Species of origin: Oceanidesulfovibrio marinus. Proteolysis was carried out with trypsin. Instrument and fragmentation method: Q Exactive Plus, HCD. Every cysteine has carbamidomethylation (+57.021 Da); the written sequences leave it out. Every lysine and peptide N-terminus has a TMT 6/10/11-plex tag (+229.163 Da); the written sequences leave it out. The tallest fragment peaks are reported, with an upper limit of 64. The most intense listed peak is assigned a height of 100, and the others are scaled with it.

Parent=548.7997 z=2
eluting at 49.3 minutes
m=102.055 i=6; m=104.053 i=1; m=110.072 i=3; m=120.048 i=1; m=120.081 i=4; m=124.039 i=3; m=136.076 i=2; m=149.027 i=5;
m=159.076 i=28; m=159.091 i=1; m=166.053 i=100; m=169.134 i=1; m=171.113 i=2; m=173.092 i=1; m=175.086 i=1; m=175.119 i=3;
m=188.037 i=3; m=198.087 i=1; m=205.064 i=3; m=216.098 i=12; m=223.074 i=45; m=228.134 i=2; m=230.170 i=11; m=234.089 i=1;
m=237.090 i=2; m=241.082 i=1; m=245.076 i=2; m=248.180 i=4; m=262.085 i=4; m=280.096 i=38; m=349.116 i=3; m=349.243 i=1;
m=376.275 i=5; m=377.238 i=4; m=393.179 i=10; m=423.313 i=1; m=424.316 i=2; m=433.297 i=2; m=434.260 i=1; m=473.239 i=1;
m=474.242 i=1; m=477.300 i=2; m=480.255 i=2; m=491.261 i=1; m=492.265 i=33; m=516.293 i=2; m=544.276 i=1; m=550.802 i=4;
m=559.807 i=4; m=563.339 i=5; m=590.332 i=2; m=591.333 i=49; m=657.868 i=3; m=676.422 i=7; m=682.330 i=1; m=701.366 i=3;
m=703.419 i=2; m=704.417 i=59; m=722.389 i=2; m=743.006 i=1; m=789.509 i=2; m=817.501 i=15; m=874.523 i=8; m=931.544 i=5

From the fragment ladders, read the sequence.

Precursor at m/z 548.7997 and 2+, hence neutral mass 1095.585 Da.

The y ladder begins at 19.018 (water plus a proton) and is read from the C-terminus:
y1 166.053: +147.035 = M(+15.99)
y2 223.074: +57.021 = G
y3 280.096: +57.022 = G
y4 393.179: +113.083 = L/I
Remainder from the last y ion to MH+: 703.41 = an unread stretch

b series, N-terminal end first, starting from the mass of a proton (1.007):
b1 377.238: +376.231 = F with the terminal +229.16
b2 492.265: +115.027 = D
b3 591.333: +99.068 = V
b4 704.417: +113.084 = L/I
b5 817.501: +113.084 = L/I
b6 874.523: +57.022 = G
b7 931.544: +57.021 = G
Between the last b ion and the whole peptide (MH+ - H2O): 147.04 = M(+15.99)

The match is FDVIIGGM(ox) (calculated mass 1095.584 Da). Telling L from I takes more than these masses.

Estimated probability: 0.99
Explained peaks: 166.053 y1, 223.074 y2, 280.096 y3, 393.179 y4, 377.238 b1, 492.265 b2, 591.333 b3, 704.417 b4, 817.501 b5, 874.523 b6, 931.544 b7, 102.055 y1-CH4SO, 159.076 y2-CH4SO, 205.064 y2-H2O, 216.098 y3-CH4SO, 262.085 y3-H2O, 349.243 a1, 563.339 a3, 676.422 a4, 789.509 a5, 171.113 internal IG, 228.134 internal IGG, 104.053 M immonium, 120.081 F immonium, 230.170 cleaved tag